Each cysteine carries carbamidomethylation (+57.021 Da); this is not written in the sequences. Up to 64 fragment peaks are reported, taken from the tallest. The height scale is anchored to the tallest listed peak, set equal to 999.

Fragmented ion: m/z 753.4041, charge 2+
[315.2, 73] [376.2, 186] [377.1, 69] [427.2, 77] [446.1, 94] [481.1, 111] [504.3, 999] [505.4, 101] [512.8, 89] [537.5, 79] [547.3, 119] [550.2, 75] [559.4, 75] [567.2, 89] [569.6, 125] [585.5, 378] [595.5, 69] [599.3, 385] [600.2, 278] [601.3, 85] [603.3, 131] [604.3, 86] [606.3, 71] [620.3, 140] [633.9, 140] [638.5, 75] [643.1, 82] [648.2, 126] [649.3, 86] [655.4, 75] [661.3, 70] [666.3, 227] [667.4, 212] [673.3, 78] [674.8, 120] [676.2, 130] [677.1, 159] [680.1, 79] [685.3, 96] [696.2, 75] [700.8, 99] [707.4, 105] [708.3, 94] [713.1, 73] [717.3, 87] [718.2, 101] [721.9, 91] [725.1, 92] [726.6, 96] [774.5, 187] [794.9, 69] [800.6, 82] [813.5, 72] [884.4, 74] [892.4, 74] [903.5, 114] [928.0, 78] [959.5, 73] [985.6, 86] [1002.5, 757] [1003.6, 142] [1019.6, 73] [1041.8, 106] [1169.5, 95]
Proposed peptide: (pyro)-QGPAPLNLEVPPYK (strong)
Mods: cyclisation to pyroglutamate on the N-terminus | Calculated monoisotopic mass: 1504.7926 Da | Explained intensity: 37% | Bond coverage: 6 of 13 | Source protein: Reiske iron-sulfur protein (TCDM_03402, V5DKE1) | Organism: Trypanosoma cruzi | Observed mass: 1504.794 Da | Residues whose order the peaks leave open: Q1-A4, P5-L6, P11-K14
Ions assigned:
[315.2, 73][?] [376.2, 186][?] [377.1, 69][?] [427.2, 77][?] [446.1, 94][?] [481.1, 111][?] [504.3, 999][y4] [505.4, 101][y4 M+1] [512.8, 89][?] [537.5, 79][?] [547.3, 119][b6] [550.2, 75][?] [559.4, 75][?] [567.2, 89][?] [569.6, 125][?] [585.5, 378][y10²⁺ or y5-H2O] [595.5, 69][?] [599.3, 385][?] [600.2, 278][?] [601.3, 85][?] [603.3, 131][y5] [604.3, 86][?] [606.3, 71][?] [620.3, 140][?] [633.9, 140][?] [638.5, 75][?] [643.1, 82][?] [648.2, 126][?] [649.3, 86][?] [655.4, 75][?] [661.3, 70][b7] [666.3, 227][?] [667.4, 212][?] [673.3, 78][?] [674.8, 120][?] [676.2, 130][?] [677.1, 159][?] [680.1, 79][?] [685.3, 96][?] [696.2, 75][?] [700.8, 99][?] [707.4, 105][?] [708.3, 94][?] [713.1, 73][?] [717.3, 87][?] [718.2, 101][?] [721.9, 91][?] [725.1, 92][?] [726.6, 96][?] [774.5, 187][b8] [794.9, 69][?] [800.6, 82][?] [813.5, 72][?] [884.4, 74][?] [892.4, 74][?] [903.5, 114][b9] [928.0, 78][?] [959.5, 73][y8] [985.6, 86][b10-NH3] [1002.5, 757][b10] [1003.6, 142][b10 M+1] [1019.6, 73][?] [1041.8, 106][?] [1169.5, 95][y10]

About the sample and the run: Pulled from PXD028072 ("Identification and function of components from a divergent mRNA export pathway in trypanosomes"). The sample derives from Trypanosoma cruzi Dm28c. The study looks for protein interactors of the mRNA export factors TcSub2 and TceIF4AIII in Trypanosoma cruzi, to find new parts of the trypanosome mRNA maturation and export machinery. Each bait purification is paired with a wild-type control purification. The sample: strain: Dm28c; genotype: wild type. Digestion enzyme: trypsin. The spectra were recorded on LTQ Orbitrap XL ETD. The fragment scans are low resolution (about ±0.5 m/z).